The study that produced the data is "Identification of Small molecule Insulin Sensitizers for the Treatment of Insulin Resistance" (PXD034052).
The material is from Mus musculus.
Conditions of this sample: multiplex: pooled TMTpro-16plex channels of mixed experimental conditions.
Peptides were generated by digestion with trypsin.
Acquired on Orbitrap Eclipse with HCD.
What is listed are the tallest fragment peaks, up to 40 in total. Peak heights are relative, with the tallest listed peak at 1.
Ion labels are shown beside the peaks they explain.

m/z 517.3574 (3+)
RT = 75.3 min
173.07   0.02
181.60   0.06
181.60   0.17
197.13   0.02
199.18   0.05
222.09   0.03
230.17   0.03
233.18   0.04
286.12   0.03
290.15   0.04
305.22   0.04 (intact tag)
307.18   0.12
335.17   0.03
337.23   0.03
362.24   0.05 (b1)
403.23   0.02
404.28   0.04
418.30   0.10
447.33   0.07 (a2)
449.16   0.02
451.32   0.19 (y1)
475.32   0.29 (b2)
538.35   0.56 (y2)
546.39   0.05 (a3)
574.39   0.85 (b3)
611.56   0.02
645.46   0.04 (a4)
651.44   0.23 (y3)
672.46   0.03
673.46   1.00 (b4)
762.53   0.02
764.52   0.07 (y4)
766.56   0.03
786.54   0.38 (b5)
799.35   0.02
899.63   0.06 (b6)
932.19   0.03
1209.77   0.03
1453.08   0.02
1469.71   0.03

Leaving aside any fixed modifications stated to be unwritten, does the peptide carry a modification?
Yes, the peptide is modified: a TMTpro tag on the N-terminus and a TMTpro tag on K9.

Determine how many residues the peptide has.
9 residues.

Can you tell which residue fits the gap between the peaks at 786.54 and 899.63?
A gap of 113.09 fits leucine or isoleucine (L/I), residue mass 113.08.

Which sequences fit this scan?
#1 [TMTpro]-GLVVLLISK[TMTpro]	high

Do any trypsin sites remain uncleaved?
The peptide contains none.

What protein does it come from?
All trans-polyprenyl-diphosphate synthase PDSS2 (Pdss2, Q33DR3), residues 114 to 122.

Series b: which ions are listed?
b1, b2, b3, b4, b5 and b6.